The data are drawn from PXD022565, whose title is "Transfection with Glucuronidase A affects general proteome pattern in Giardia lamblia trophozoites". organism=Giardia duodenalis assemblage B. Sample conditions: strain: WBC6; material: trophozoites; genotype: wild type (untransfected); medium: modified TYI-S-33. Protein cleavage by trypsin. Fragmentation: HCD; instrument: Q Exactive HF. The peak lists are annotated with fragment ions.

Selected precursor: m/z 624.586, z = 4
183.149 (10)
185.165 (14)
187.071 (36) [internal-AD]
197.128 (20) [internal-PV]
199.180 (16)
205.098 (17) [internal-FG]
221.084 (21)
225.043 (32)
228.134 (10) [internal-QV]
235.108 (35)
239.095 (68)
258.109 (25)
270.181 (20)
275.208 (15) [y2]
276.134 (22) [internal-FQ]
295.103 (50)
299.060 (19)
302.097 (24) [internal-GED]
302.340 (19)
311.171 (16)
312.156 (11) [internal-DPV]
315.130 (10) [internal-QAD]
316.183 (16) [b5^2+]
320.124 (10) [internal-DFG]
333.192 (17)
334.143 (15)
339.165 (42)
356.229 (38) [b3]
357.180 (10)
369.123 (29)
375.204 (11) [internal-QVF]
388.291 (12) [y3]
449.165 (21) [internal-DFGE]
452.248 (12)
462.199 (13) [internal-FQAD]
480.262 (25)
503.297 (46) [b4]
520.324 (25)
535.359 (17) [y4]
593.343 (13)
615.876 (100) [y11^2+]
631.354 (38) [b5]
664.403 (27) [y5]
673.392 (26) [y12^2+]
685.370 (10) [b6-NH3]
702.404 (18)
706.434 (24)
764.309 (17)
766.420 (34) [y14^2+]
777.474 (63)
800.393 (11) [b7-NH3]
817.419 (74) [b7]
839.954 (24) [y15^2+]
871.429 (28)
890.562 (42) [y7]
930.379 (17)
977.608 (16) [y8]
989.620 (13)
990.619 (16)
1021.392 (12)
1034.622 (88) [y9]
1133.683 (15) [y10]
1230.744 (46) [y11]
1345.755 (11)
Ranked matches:
* KQVFQADFGEDPVGSIIEFLKK (99%)
Stretches of unproven order: K1-V3, A6-D7, G9-E10